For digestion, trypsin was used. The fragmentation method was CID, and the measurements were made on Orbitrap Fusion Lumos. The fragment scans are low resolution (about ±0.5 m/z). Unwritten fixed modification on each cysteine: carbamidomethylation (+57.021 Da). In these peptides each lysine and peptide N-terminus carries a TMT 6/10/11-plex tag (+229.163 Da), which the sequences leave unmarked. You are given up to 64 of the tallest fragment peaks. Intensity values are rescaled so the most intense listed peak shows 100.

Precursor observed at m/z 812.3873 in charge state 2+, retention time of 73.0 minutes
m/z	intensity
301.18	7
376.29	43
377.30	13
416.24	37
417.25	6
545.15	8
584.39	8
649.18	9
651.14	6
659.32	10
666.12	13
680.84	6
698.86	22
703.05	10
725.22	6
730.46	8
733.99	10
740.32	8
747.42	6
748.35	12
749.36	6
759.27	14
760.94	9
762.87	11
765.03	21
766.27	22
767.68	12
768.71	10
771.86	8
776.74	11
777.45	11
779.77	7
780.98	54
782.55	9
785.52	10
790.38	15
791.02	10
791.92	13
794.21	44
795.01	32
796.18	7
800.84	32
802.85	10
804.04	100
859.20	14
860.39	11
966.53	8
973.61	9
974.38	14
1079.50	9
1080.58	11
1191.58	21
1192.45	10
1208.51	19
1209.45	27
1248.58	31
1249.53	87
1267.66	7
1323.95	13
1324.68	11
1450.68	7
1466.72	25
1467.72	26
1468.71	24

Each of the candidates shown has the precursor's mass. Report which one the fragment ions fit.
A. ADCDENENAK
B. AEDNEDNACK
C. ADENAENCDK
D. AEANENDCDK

C (ADENAENCDK). Number of matched b and y ions: 7 for A, 7 for B, 14 for C and 7 for D.

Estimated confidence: 0.99
Ions assigned:
- 301.18: b1
- 376.29: y1
- 377.30: y1 M+1
- 416.24: b2
- 417.25: b2 M+1
- 545.15: b3
- 651.14: y3
- 659.32: b4
- 730.46: b5
- 747.42: y4-H2O
- 748.35: y4-NH3
- 749.36: y4-NH3 M+1
- 973.61: b7
- 1079.50: y7
- 1191.58: y8-NH3
- 1192.45: y8-NH3 M+1
- 1208.51: y8
- 1248.58: b9